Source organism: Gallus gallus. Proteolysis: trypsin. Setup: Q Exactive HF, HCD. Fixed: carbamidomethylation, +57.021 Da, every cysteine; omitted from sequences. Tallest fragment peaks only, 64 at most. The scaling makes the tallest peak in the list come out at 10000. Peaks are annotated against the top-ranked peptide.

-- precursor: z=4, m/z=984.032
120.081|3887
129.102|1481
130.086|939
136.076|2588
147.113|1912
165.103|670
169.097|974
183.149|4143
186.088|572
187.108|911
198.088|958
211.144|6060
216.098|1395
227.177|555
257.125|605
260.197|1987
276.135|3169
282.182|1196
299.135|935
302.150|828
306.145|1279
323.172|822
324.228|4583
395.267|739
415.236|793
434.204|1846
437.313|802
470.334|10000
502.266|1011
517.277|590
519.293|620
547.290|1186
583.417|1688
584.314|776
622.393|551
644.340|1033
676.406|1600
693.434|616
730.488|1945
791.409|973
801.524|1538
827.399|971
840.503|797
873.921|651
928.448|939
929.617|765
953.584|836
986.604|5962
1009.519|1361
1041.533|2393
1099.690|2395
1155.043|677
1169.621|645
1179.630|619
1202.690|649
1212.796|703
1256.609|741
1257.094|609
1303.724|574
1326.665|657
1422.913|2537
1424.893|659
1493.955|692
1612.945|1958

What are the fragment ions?
mz,ion
147.113,y1
260.197,y2
470.334,y4
583.417,y5
730.488,y6
801.524,y7
986.604,y9
1099.690,y10
1422.913,y13
1493.955,y14
186.088,b2
584.314,b5
827.399,b7
928.448,b8
1041.533,b9
1169.621,b10
873.921,b15(2+)
129.102,y1-H2O
130.086,y1-NH3
953.584,y18-NH3(2+)
1155.043,b20-H2O(2+)
169.097,int(AP)
183.149,int(PL-CO)
198.088,int(TN-H2O)
211.144,int(PL)
216.098,int(TN)
227.177,int(LL)
257.125,int(GQA)
282.182,int(IAP)
324.228,int(PLL)
395.267,int(IAPL)
437.313,int(PLLL)
622.393,int(PLLLGQ)
120.081,immonium F
136.076,immonium Y

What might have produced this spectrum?
  ANRLENETLKDM[Oxidation]SEVYTTNTIAPLLLGQAFLPLLK - 99%
Likely co-fragmented peptide: SAFQLPFGLSAAFPLVNNSIAKPYLGVK (3+, m/z 983.88): b3 306.145, b4 434.204, b5 547.290, b6 644.340, y6 676.406, b7 791.409, y15 1612.945